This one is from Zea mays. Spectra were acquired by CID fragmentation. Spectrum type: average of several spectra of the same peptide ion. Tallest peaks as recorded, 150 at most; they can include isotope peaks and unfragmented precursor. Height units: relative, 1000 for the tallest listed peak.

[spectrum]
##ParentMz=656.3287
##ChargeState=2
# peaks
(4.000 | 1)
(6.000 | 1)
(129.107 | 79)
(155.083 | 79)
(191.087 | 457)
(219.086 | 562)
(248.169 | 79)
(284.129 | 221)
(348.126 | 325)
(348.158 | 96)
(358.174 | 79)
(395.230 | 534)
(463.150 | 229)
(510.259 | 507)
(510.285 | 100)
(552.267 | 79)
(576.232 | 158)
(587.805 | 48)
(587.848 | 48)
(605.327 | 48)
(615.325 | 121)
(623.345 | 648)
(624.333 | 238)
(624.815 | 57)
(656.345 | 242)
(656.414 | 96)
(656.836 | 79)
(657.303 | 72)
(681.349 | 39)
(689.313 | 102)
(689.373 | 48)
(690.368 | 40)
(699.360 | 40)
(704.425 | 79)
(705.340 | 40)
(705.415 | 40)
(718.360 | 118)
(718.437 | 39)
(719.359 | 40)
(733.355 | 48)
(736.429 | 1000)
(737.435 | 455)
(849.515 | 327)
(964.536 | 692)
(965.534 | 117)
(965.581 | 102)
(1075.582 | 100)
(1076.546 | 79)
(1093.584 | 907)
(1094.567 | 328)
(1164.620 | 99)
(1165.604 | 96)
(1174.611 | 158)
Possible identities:
1) M[+15.9949]AEDIILDFTK (confidence 0.99)
Mods: oxidation on M1
Molecular formula: C58H94N12O20S
Bond coverage: 8 of 10
Peak assignments: 395.230 is y3, 510.259 is y4, 623.345 is y5, 736.429 is y6, 849.515 is y7, 964.536 is y8, 1093.584 is y9, 1164.620 is y10, 219.086 is b2, 348.126 is b3, 463.150 is b4, 576.232 is b5, 689.313 is b6, 605.327 is y5-H2O, 1075.582 is y9-H2O, 1076.546 is y9-NH3, 155.083 is b2-CH4SO, 284.129 is b3-CH4SO, 191.087 is a2, 624.333 is parent-CH4SO++, 737.435 is y6 isotope, 965.534 is y8 isotope